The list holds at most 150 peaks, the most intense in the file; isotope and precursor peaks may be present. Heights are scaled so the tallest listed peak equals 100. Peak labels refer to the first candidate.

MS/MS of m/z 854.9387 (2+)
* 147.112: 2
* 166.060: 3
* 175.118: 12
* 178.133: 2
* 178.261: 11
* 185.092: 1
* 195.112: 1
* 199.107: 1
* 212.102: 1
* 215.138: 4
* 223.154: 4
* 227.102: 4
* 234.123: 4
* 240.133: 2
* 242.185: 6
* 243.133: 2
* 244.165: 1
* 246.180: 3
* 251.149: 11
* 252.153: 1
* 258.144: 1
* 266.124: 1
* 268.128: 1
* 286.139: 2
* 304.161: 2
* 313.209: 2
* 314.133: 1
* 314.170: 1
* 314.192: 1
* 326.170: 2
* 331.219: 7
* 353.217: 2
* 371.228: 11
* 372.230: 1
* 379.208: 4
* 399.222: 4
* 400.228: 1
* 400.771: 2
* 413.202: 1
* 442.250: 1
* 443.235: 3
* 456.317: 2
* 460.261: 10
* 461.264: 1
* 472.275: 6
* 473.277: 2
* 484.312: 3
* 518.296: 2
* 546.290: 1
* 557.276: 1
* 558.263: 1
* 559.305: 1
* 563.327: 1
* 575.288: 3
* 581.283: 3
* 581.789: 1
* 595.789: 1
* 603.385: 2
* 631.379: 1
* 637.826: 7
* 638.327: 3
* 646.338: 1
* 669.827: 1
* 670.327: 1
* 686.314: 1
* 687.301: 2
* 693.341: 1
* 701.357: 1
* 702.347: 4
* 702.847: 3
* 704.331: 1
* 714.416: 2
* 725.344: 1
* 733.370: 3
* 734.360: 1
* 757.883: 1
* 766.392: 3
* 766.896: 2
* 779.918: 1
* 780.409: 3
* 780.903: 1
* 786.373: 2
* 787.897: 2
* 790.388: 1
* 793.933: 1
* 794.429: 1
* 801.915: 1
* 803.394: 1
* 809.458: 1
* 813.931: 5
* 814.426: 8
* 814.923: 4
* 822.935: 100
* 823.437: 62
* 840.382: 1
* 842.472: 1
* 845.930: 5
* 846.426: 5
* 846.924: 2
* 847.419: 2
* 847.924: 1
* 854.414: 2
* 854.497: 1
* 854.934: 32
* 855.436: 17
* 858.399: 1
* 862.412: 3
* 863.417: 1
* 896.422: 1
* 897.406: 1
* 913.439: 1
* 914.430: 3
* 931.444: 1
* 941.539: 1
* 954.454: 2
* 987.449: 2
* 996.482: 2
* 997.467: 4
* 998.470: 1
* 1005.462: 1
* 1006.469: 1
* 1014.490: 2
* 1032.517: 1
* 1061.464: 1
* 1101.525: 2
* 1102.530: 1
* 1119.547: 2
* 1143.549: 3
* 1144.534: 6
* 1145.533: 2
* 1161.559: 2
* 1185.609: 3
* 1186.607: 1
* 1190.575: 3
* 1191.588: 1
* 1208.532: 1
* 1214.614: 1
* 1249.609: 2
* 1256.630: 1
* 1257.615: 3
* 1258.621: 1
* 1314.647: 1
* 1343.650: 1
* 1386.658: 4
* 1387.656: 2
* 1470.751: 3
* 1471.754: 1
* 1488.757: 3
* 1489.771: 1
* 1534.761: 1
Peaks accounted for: precursor-CH4SO++ at 822.94 | precursor-CH4SO++ iso1 at 823.44 | precursor++ at 854.93 | precursor++ iso1 at 855.44 | y1 at 175.12 | b3 at 371.23 | y3 at 460.26 | y2 at 331.22 | y10-CH4SO++ at 637.83 | b2 at 242.19 | precursor-H2O++ at 845.93 | precursor-H2O++ iso1 at 846.43 | y4 at 575.29 | y3-NH3 at 443.24 | b4 at 484.31 | b12-CH4SO at 1470.75 | b10-CH4SO at 1185.61 | y10-CH4SO++ iso1 at 638.33 | y7-NH3 at 914.43 | b3-H2O at 353.22 | y9-CH4SO at 1161.56 | a5 at 603.39 | y6-NH3 at 786.37 | y8-CH4SO at 1014.49 | int KEIF at 518.30 | y5-NH3 at 687.30 | b10 at 1249.61 | precursor-H2O++ iso2 at 846.92 | precursor-H2O++ iso3 at 847.42 | y2-H2O at 313.21 | b6-CH4SO at 714.42 | a4 at 456.32 | b5 at 631.38 | y5 at 704.33 | y10++ at 669.83 | y4-NH3 at 558.26 | y3-H2O at 442.25 | b10-CH4SO iso1 at 1186.61 | y7-H2O at 913.44 | b11-CH4SO at 1314.65 | y9-NH3 at 1208.53 | b12-CH4SO iso1 at 1471.75 | b8-CH4SO at 941.54 | y10++ iso1 at 670.33 | b3 iso1 at 372.23 | y4-H2O at 557.28 | y11-H2O++ at 725.34 | b7-CH4SO at 842.47 | y3 iso1 at 461.26 | y8-NH3 at 1061.46 | y2-NH3 at 314.19 | y5-H2O at 686.31 | y6 at 803.39 | b12 at 1534.76
Sequences that fit:
* LKEIFM(ox)QVEDERR (0.99)
Molecular formula: C73H121N21O24S; Calculated monoisotopic mass: 1707.8614 Da; Matched intensity: 62%; Organism: Homo sapiens; Precursor neutral mass: 1707.863 Da; Residues whose order the peaks leave open: L1-K2, M6-Q7

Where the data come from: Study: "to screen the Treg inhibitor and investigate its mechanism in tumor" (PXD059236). This sample is of Homo sapiens origin. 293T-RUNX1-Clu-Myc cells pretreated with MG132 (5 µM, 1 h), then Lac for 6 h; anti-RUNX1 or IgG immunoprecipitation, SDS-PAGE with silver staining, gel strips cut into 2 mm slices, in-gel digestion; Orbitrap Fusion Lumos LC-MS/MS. Conditions of this sample: strain: HEK293T expressing RUNX1-Clu-Myc; genotype: overexpression of RUNX1-Clu-Myc; treatment: MG132 then Lanatoside C; dose: MG132 5 µM; time: MG132 1 h, then Lanatoside C 6 h. Digest: trypsin. Acquisition: HCD on Orbitrap Fusion Lumos.